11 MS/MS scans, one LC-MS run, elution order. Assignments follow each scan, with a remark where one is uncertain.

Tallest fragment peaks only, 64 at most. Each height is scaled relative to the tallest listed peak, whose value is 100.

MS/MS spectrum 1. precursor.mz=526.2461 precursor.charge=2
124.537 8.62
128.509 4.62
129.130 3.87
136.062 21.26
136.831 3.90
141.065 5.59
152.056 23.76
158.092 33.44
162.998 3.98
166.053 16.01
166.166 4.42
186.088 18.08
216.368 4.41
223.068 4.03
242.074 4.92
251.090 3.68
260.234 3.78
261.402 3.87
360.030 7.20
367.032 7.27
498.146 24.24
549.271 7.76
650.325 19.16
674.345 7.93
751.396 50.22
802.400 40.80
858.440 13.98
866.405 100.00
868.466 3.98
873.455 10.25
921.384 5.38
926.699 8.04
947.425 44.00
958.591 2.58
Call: NADTTRNLM[+15.9949]
Est. probability: 0.55
Other contenders: none
Precursor neutral mass: 1050.478 Da
Assigned peaks: 158.092 a2, 166.053 y1, 186.088 b2, 650.325 y5, 866.405 y7

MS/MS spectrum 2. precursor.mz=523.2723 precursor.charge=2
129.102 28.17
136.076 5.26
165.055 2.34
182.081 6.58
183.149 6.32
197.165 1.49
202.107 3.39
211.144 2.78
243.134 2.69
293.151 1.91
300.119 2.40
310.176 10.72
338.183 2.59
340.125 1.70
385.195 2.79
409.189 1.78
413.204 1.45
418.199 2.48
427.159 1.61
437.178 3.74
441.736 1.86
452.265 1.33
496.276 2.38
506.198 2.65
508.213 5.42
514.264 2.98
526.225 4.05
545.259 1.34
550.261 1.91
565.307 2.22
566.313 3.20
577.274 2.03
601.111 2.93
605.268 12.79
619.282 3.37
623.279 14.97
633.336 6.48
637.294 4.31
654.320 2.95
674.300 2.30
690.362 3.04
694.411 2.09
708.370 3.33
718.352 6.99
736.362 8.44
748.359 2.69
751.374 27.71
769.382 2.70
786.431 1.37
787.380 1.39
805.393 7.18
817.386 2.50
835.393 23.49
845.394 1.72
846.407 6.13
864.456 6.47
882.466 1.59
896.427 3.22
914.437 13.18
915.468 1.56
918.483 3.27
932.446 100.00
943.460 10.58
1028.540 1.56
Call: LPSDHSVKY
Est. probability: 0.99
Other contenders: none
Matched intensity: 61%
Cleavages seen: 8 of 8
Species: Homo sapiens
Precursor neutral mass: 1044.530 Da
Assigned peaks: 136.076 immonium Y, 182.081 y1, 183.149 a2, 211.144 b2, 293.151 y2-NH3, 300.119 int PSD, 310.176 y2, 340.125 int SDH, 413.204 b4, 418.199 y7++, 427.159 int SDHS, 437.178 int PSDH, 452.265 int HSVK, 496.276 y4, 514.264 prec-H2O++, 550.261 b5, 619.282 b6-H2O, 623.279 int PSDHSV, 633.336 y5, 637.294 b6, 708.370 a7, 718.352 b7-H2O, 736.362 b7, 748.359 y6, 817.386 y7-H2O, 835.393 y7, 864.456 b8, 914.437 y8-H2O, 932.446 y8

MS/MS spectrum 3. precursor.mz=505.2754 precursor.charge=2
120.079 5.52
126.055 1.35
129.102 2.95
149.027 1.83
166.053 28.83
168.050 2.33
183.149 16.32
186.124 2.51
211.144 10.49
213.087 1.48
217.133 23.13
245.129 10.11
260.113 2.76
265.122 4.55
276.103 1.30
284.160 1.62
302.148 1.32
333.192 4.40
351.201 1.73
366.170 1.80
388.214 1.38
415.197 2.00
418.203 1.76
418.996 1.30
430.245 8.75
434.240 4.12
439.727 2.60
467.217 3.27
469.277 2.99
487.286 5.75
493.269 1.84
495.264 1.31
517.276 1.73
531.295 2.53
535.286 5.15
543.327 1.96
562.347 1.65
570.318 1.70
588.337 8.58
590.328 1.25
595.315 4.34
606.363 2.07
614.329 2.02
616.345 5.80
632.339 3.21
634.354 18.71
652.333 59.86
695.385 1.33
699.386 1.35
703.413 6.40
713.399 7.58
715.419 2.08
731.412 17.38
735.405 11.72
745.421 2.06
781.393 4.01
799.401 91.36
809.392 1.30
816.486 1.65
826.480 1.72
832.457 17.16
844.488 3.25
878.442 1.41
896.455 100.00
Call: LPFGKTTVM[+15.9949]
Est. probability: 0.99
Other contenders: none
Matched intensity: 79%
Cleavages seen: 8 of 8
Species: Homo sapiens
Precursor neutral mass: 1008.536 Da
Assigned peaks: 120.079 immonium F, 166.053 y1, 183.149 a2, 186.124 int GK, 211.144 b2, 217.133 int PF-CO, 245.129 int PF, 265.122 y2, 302.148 int PFG, 333.192 int FGK, 366.170 y3, 430.245 int PFGK, 434.240 int FGKT, 439.727 y8-H2O++, 467.217 y4, 531.295 int PFGKT, 543.327 b5, 588.337 y6-CH4SO, 595.315 y5, 632.339 int PFGKTT, 652.333 y6, 735.405 y7-CH4SO, 745.421 b7, 781.393 y7-H2O, 799.401 y7, 826.480 b8-H2O, 832.457 y8-CH4SO, 844.488 b8, 878.442 y8-H2O, 896.455 y8

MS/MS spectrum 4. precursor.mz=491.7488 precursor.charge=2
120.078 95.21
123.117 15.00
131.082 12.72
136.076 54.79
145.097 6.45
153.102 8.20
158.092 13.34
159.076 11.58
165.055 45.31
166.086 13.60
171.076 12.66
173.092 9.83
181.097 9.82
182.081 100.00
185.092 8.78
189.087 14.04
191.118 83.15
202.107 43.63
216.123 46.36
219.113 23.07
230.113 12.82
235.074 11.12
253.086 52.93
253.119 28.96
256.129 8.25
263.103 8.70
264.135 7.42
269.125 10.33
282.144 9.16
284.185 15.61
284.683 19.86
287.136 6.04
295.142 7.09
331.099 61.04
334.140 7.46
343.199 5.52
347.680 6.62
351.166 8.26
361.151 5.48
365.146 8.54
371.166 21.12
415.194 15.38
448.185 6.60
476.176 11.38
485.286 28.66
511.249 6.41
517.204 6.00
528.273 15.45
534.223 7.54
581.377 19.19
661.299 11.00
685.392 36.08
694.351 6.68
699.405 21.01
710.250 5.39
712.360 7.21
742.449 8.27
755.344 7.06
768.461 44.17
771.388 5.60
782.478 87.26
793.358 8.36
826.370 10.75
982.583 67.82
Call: NATQITTAY
Est. probability: 0.99
Other contenders: none
Matched intensity: 19%
Cleavages seen: 5 of 8
Species: Homo sapiens
Precursor neutral mass: 981.483 Da
Assigned peaks: 136.076 immonium Y, 158.092 a2, 182.081 y1, 253.119 y2, 269.125 b3-H2O, 287.136 b3, 415.194 b4, 511.249 b5-NH3, 528.273 b5, 712.360 b7-H2O

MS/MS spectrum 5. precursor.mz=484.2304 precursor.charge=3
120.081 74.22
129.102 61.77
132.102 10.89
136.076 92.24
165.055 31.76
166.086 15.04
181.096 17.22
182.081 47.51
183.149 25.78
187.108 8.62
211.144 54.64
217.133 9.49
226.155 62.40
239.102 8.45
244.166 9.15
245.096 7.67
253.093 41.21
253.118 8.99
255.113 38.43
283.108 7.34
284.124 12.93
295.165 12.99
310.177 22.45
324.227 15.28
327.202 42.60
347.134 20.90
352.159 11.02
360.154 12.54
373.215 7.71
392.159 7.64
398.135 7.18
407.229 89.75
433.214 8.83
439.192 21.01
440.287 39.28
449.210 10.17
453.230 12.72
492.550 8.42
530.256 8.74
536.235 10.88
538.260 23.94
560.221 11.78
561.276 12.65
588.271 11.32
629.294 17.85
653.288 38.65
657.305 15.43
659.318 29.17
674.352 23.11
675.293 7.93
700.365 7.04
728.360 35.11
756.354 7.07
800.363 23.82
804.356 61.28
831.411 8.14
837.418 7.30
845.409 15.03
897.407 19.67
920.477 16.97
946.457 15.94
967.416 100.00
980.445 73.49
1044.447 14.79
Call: M[+15.9949]PFDVSVHDPKY
Est. probability: 0.99
Other contenders: none
Matched intensity: 38%
Cleavages seen: 7 of 11
Species: Homo sapiens
Precursor neutral mass: 1449.669 Da
Assigned peaks: 120.081 immonium F, 136.076 immonium Y, 181.096 b2-CH4SO, 182.081 y1, 245.096 b2, 253.118 y4-NH3++, 310.177 y2, 352.159 int VHD, 360.154 int PFD, 392.159 b3, 407.229 y3, 439.192 int SVHD, 530.256 y9++, 629.294 b6-CH4SO, 659.318 y5, 728.360 b7-CH4SO, 845.409 y7, 980.445 b9-CH4SO, 1044.447 b9

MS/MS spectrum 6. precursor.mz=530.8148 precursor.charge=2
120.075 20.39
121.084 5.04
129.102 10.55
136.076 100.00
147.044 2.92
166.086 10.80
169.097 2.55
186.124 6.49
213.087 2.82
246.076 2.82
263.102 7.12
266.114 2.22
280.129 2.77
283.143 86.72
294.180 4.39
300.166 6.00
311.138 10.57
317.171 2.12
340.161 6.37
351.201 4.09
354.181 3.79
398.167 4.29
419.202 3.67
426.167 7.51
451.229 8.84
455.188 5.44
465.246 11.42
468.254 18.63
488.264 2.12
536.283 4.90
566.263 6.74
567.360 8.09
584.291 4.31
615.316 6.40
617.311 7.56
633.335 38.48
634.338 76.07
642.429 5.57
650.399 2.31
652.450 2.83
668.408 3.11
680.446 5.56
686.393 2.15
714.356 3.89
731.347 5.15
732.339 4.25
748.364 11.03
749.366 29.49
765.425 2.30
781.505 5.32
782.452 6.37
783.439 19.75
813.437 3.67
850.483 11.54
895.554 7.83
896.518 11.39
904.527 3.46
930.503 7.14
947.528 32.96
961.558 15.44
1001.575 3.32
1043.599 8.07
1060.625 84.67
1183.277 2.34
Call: IPTRVITNF
Est. probability: 0.90
Other contenders: none
Matched intensity: 13%
Cleavages seen: 6 of 8
Species: Homo sapiens
Precursor neutral mass: 1059.615 Da
Assigned peaks: 166.086 y1, 263.102 y2-NH3, 280.129 y2, 294.180 b3-H2O, 567.360 b5, 652.450 a6, 680.446 b6, 781.505 b7, 850.483 y7, 895.554 b8, 930.503 y8-NH3, 947.528 y8
Probable co-eluting peptide: YFDPANGKF/2 at m/z 529.75, with 311.138 b2, 351.201 y3, 426.167 b3, 465.246 y4, 536.283 y5, 633.335 y6, 748.364 y7

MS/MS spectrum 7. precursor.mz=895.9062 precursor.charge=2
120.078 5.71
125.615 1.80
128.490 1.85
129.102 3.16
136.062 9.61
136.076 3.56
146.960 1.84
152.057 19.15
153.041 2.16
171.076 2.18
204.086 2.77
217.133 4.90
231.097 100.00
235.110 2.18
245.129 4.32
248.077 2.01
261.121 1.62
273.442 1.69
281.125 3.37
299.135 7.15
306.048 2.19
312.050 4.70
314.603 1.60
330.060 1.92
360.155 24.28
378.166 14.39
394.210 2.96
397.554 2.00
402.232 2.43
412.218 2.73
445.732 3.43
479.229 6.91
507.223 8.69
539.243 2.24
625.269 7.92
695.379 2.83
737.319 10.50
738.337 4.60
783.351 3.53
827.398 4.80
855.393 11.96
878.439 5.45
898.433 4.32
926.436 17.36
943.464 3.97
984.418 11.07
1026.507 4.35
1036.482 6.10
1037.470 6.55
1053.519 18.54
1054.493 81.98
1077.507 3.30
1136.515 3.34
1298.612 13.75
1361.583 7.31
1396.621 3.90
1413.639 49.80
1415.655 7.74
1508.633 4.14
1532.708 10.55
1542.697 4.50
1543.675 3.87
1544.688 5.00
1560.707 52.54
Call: AGSTISNSHAQPFDFPD
Est. probability: 0.90
Other contenders: none
Matched intensity: 72%
Cleavages seen: 7 of 16
Species: Homo sapiens
Precursor neutral mass: 1789.798 Da
Assigned peaks: 217.133 int PF-CO, 231.097 y2, 245.129 int PF, 299.135 b4-H2O, 360.155 y3-H2O, 378.166 y3, 412.218 b5-H2O, 507.223 int PFDF, 737.319 y6, 827.398 a9, 855.393 b9, 898.433 a10, 926.436 b10, 1036.482 b11-H2O, 1037.470 b11-NH3, 1054.493 b11, 1298.612 b13, 1361.583 y12, 1396.621 b14-NH3, 1413.639 b14, 1532.708 a15, 1542.697 b15-H2O, 1543.675 b15-NH3, 1544.688 b15-NH3 isotope, 1560.707 b15

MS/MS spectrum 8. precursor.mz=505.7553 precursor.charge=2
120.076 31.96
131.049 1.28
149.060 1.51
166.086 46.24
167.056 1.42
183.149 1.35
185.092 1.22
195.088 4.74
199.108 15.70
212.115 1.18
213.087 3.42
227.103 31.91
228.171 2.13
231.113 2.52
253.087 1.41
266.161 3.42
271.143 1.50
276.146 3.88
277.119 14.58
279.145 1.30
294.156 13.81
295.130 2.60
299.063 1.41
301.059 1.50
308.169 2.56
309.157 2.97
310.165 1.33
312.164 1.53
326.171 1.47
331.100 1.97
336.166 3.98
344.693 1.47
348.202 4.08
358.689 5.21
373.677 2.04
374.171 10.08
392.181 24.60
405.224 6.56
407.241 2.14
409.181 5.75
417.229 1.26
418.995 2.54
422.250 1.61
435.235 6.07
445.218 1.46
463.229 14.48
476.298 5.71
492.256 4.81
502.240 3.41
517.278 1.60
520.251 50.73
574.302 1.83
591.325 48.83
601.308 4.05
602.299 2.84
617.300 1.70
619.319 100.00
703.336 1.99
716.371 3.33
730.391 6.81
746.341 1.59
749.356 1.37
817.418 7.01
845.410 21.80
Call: DPIHGVPEF
Est. probability: 0.99
Other contenders: none
Matched intensity: 81%
Cleavages seen: 7 of 8
Species: Homo sapiens
Precursor neutral mass: 1009.496 Da
Assigned peaks: 166.086 y1, 185.092 a2, 195.088 int HG, 199.108 int PE-CO, 213.087 b2, 227.103 int PE, 277.119 y2-H2O, 294.156 int HGV, 295.130 y2, 308.169 int IHG, 310.165 b6++, 326.171 b3, 348.202 int PIH, 358.689 b7++, 374.171 y3-H2O, 392.181 y3, 405.224 int PIHG, 407.241 int IHGV, 435.235 a4, 445.218 b4-H2O, 463.229 b4, 492.256 a5, 502.240 b5-H2O, 520.251 b5, 591.325 a6, 601.308 b6-H2O, 619.319 b6, 716.371 b7, 817.418 a8, 845.410 b8

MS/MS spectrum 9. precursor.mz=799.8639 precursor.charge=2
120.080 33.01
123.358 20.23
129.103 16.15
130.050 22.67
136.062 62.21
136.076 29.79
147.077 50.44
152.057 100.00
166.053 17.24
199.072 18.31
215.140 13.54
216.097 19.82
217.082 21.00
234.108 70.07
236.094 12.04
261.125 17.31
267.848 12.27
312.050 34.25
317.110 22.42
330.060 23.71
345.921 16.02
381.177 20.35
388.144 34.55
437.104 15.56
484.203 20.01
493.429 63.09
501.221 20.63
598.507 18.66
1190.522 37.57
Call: SDNAIM[+15.9949]SLQGNAFSQ
Est. probability: 0.90
Other contenders: none
Matched intensity: 39%
Cleavages seen: 6 of 14
Species: Homo sapiens
Precursor neutral mass: 1597.713 Da
Assigned peaks: 120.080 immonium F, 130.050 y1-NH3, 147.077 y1, 216.097 y2-H2O, 217.082 y2-NH3, 234.108 y2, 317.110 b3, 381.177 y3, 388.144 b4, 484.203 b5-NH3, 501.221 b5

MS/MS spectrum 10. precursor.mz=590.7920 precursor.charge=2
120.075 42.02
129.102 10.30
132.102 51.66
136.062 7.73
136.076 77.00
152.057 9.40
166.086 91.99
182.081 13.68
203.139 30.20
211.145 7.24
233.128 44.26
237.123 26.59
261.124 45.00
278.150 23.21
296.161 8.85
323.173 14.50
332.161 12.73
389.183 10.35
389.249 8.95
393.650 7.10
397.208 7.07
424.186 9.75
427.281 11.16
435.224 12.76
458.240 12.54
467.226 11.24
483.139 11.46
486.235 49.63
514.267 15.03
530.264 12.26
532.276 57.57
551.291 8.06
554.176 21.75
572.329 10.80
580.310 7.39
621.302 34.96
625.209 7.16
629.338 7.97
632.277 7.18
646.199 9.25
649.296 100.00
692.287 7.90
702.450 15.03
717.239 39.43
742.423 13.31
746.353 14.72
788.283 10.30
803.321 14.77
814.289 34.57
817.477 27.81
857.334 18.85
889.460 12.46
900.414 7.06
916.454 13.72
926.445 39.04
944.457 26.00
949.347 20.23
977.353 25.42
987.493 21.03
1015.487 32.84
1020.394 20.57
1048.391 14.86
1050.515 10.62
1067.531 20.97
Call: YPPQYPPTAF
Est. probability: 0.98
Other contenders: none
Matched intensity: 54%
Cleavages seen: 6 of 9
Species: Homo sapiens
Precursor neutral mass: 1179.569 Da
Assigned peaks: 136.076 immonium Y, 166.086 y1, 233.128 a2, 237.123 y2, 261.124 b2, 278.150 int PPT-H2O, 296.161 int PPT, 323.173 int PPQ, 389.183 int PQY, 435.224 y4, 458.240 a4, 486.235 b4, 514.267 y5-H2O, 532.276 y5, 621.302 a5, 632.277 b5-NH3, 649.296 b5, 746.353 b6, 916.454 a8, 926.445 b8-H2O, 944.457 b8, 987.493 a9, 1015.487 b9

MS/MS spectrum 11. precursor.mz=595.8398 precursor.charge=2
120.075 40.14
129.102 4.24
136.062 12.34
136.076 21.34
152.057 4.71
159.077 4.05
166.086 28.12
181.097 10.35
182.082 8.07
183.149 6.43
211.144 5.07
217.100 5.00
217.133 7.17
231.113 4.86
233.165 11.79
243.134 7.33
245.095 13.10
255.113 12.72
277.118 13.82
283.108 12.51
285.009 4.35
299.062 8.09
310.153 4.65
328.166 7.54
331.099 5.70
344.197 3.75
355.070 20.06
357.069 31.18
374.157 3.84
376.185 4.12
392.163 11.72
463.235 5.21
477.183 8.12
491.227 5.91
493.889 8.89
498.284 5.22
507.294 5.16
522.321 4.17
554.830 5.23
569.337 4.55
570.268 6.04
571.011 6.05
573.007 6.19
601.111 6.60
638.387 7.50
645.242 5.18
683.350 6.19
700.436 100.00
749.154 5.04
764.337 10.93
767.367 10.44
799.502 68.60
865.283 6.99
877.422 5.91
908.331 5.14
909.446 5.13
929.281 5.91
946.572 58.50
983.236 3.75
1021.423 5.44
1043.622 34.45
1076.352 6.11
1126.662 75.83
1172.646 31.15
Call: M[+15.9949]PFVGLRLEL
Est. probability: 0.90
Other contenders: none
Matched intensity: 39%
Cleavages seen: 4 of 9
Species: Homo sapiens
Precursor neutral mass: 1189.665 Da
Assigned peaks: 181.097 b2-CH4SO, 217.100 a2, 243.134 y2-H2O, 245.095 b2, 328.166 b3-CH4SO, 344.197 int PFV, 374.157 b3-H2O, 392.163 b3, 463.235 a4, 491.227 b4, 522.321 y9++, 700.436 y6, 799.502 y7, 946.572 y8, 1043.622 y9

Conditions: The sample was taken from Homo sapiens. Conditions of this sample: strain: C1R.B*35:01; material: B-lymphoblastoid cells; genotype: transfected with HLA-B*35:01; treatment: uninfected; extract: HLA class I peptides immunopurified with W6/32 antibody; fraction: pool 1. Enzyme field: none; sample not digested. For these measurements the instrument was Q Exactive.